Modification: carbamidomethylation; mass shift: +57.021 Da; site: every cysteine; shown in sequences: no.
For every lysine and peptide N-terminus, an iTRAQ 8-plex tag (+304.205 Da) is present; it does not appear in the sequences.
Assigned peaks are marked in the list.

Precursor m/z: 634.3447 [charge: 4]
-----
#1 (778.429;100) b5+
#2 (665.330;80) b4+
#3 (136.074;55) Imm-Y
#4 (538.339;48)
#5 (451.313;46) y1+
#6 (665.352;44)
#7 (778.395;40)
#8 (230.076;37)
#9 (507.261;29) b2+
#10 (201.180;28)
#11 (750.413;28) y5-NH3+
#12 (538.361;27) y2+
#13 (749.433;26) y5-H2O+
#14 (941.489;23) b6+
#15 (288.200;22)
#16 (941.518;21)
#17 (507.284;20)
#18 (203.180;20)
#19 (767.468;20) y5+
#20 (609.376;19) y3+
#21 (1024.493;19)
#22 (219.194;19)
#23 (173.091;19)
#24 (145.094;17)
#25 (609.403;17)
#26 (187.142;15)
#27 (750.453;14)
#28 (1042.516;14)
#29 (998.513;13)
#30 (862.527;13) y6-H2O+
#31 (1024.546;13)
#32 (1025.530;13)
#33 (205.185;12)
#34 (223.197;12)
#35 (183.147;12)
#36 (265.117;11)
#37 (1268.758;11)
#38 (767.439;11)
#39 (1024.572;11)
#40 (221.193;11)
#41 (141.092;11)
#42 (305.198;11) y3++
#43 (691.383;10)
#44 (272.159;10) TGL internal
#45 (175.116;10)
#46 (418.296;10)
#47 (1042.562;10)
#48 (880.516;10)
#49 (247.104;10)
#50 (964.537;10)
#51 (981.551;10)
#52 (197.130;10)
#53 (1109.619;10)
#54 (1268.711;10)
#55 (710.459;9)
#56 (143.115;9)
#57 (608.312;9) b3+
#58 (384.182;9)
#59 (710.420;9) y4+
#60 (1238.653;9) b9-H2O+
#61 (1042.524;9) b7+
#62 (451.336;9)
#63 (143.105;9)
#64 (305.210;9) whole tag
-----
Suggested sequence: SDTGLYTITAVNNLGTASK 90%
Modified residues: only the fixed ones
Theoretical neutral mass: 2533.3849 Da
Error: -13.9 ppm
Explained intensity: 43%
Backbone bonds with an ion: 11 of 18
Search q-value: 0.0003
Protein match: Titin (TTN, A0ABI8A553)
Neutral mass: 2533.350 Da
Residues whose order the peaks leave open: S1-D2, I8-L14

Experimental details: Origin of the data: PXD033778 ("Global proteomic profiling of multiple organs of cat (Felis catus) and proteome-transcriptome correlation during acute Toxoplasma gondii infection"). The specimen is from Felis catus. The digestion used trypsin. Analysis was carried out on TripleTOF 5600.